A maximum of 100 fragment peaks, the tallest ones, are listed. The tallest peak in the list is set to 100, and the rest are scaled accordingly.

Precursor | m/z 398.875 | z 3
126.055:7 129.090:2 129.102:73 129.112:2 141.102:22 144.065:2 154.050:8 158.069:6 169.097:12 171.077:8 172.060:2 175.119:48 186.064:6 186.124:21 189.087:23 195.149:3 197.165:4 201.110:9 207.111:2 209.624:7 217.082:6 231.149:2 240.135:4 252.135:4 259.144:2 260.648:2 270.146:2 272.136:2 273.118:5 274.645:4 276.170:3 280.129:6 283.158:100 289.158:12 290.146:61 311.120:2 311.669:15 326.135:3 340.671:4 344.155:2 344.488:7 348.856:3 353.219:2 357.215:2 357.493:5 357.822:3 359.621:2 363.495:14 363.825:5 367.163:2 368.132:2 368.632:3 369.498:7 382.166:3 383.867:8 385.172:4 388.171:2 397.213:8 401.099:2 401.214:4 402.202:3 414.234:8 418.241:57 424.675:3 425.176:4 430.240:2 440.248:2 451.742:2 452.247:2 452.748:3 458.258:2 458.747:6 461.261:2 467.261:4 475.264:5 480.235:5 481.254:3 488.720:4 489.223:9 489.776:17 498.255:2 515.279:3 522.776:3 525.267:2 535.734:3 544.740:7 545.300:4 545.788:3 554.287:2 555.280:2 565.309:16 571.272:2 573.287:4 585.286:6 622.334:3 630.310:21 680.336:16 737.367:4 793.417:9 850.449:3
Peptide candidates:
1. SEK(+57.02)LDFKDR: 70%
Neutral mass: 1193.603 Da
Fragment assignments:
mz,ion
175.119,y1
290.146,y2
418.241,y3
209.624,y3++
565.309,y4
283.158,y4++
680.336,y5
340.671,y5++
793.417,y6
397.213,y6++
489.776,y7++
217.082,b2
402.202,b3
515.279,b4
630.310,b5
272.136,y2-H2O
273.118,y2-NH3
401.214,y3-NH3
201.110,y3-NH3++
274.645,y4-NH3++
481.254,y7-NH3++
385.172,b3-NH3
498.255,b4-NH3
189.087,a2
276.170,FK internal
414.234,K(+57.02)LD internal
129.112,immonium R

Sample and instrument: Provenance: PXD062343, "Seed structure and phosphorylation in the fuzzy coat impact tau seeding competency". Sample organism: Homo sapiens. Sample details: treatment: SAPK4 (MAPK13) kinase. Proteins were cut into peptides with trypsin. For these measurements the instrument was Orbitrap Exploris 480 and fragmentation was done by HCD.